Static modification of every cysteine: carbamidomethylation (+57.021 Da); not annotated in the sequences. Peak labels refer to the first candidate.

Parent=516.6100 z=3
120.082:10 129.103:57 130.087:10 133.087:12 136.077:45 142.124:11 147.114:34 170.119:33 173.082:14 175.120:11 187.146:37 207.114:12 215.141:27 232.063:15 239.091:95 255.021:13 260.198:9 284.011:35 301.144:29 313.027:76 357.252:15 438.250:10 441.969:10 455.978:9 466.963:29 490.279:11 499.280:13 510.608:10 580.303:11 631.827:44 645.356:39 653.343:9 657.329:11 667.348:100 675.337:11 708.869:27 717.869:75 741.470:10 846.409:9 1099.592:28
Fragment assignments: 667.348 -> y11++, 717.869 -> y12++, 129.103 -> y1-H2O+, 136.077 -> imm(Y), 631.827 -> y10++, 187.146 -> a2+, 147.114 -> y1+, 1099.592 -> y9+, 215.141 -> b2+, 708.869 -> y12-H2O++, 357.252 -> y3+, 741.470 -> y6+, 130.087 -> y1-NH3+, 510.608 -> prec-H2O+++, 260.198 -> y2+
Assignment: ITAYENDERVPLK [very high, 99%]
Modified residues: none
Theoretical neutral mass: 1546.7991 Da
Mass error: +5.8 ppm
Protein: Prolyl endopeptidase-like (PREPL, Q4J6C6)
Measured neutral mass: 1546.808 Da

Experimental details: Sample species: Homo sapiens. Spectra were acquired by HCD fragmentation.